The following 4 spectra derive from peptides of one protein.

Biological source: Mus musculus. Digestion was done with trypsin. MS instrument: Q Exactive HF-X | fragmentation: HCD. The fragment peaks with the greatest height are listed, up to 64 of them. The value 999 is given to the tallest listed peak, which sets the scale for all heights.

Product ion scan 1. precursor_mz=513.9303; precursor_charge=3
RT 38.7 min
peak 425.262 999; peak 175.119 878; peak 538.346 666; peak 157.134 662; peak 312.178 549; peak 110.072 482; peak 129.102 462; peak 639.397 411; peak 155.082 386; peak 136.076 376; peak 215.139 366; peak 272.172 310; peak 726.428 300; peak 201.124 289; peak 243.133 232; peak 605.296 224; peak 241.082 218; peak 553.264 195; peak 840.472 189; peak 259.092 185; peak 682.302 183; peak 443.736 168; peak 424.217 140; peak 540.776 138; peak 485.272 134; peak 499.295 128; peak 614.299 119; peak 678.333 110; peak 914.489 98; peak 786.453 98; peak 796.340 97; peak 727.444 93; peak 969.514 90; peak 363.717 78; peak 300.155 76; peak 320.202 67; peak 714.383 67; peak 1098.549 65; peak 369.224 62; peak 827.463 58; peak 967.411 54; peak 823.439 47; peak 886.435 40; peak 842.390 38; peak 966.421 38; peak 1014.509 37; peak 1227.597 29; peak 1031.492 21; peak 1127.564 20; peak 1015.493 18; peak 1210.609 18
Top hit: QALEEENSTILHR
Estimated confidence: 99%
Fragment ions: imm H 110.072; y1 175.119; internal TI 215.139; internal EE-H2O 241.082; internal LE 243.133; internal EE 259.092; y2 312.178; y5^2 320.202; y6^2 363.717; b4-H2O 424.217; y3 425.262; y4 538.346; y9-H2O^2 540.776; b5-H2O 553.264; y10-H2O^2 605.296; y10^2 614.299; y5 639.397; b6-H2O 682.302; y6 726.428; b7-H2O 796.340; y7-NH3 823.439; y7 840.472; y8 969.514; y9 1098.549; b11-H2O 1210.609; y10 1227.597

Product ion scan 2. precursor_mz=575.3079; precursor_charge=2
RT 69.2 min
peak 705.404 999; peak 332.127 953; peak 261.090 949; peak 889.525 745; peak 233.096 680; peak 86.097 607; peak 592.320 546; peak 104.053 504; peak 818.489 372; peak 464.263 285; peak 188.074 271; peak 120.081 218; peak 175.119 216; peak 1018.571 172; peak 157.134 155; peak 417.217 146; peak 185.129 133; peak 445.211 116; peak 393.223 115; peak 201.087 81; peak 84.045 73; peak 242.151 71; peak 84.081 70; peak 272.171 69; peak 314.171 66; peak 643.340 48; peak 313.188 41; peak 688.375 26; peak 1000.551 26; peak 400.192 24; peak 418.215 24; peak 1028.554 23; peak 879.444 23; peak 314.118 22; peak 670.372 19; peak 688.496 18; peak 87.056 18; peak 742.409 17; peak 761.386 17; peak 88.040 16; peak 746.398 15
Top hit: MEAILQAFAR
Estimated confidence: 99%
Fragment ions: imm E-H2O 84.045; imm L/I 86.097; imm M 104.053; imm F 120.081; internal AI-CO 157.134; y1 175.119; internal AI 185.129; internal EA 201.087; a2 233.096; internal LQ 242.151; b2 261.090; internal LQA 313.188; b3-H2O 314.118; internal EAI 314.171; b3 332.127; y3 393.223; a4 417.217; b4 445.211; y4 464.263; y5 592.320; y6-NH3 688.375; y6 705.404; y7 818.489; y8 889.525; y9-H2O 1000.551; y9 1018.571

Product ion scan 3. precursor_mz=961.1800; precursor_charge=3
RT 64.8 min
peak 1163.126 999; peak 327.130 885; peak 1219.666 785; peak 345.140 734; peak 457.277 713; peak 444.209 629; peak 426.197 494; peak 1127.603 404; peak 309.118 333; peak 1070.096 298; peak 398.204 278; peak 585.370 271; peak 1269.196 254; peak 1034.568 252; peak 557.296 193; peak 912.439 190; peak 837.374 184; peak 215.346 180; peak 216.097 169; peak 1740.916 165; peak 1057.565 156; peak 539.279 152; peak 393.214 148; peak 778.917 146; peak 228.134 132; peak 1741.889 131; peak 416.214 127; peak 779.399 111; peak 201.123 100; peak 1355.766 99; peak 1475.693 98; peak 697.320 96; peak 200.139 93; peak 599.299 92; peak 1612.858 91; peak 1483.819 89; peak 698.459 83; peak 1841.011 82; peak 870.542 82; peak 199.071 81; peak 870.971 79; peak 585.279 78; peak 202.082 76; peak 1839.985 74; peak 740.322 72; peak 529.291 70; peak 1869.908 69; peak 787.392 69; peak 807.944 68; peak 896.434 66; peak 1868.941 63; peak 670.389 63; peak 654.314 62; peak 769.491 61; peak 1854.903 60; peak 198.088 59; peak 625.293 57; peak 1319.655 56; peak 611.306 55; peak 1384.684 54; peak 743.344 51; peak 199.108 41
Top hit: ESQVIADAEVVQEQVKEETAIKPAAAK
Estimated confidence: 99%
Fragment ions: internal SQ-H2O 198.088; b2-H2O 199.071; y2-H2O 200.139; y2-NH3 201.123; internal SQ 216.097; internal QV 228.134; b3-H2O 327.130; b3 345.140; a4 416.214; b4-H2O 426.197; b4 444.209; y5 457.277; b5-H2O 539.279; b5 557.296; y6 585.370; b6-NH3 611.306; y7 698.459; b7 743.344; y8 769.491; y9 870.542; y16^2 870.971; y19^2 1034.568; y20^2 1070.096; y21^2 1127.603; y22^2 1163.126; y23^2 1219.666; y24^2 1269.196; y13 1355.766; y14 1483.819; y16 1740.916; y17 1839.985

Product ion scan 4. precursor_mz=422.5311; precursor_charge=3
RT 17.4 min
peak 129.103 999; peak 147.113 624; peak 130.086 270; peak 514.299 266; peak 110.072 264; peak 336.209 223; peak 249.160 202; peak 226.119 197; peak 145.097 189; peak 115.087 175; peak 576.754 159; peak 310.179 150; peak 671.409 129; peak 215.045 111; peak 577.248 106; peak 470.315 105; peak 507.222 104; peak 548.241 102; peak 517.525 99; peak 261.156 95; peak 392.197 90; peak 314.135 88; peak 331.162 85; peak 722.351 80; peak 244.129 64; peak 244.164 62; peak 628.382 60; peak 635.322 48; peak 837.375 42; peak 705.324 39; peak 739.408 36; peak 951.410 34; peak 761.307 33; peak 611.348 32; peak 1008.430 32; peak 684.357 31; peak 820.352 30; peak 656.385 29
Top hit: LGSGNDSKDMNK
Estimated confidence: 99%
Fragment ions: y1-H2O 129.103; y1-NH3 130.086; y1 147.113; y2-NH3 244.129; y2 261.156; internal DSK 331.162; y3 392.197; y4 507.222; y10^2 548.241; y11^2 576.754; y5 635.322; y6-NH3 705.324; y6 722.351; y7-NH3 820.352; y7 837.375; y8 951.410; y9 1008.430

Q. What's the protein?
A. Inactive histone-lysine N-methyltransferase 2E (Kmt2e, Q3UG20).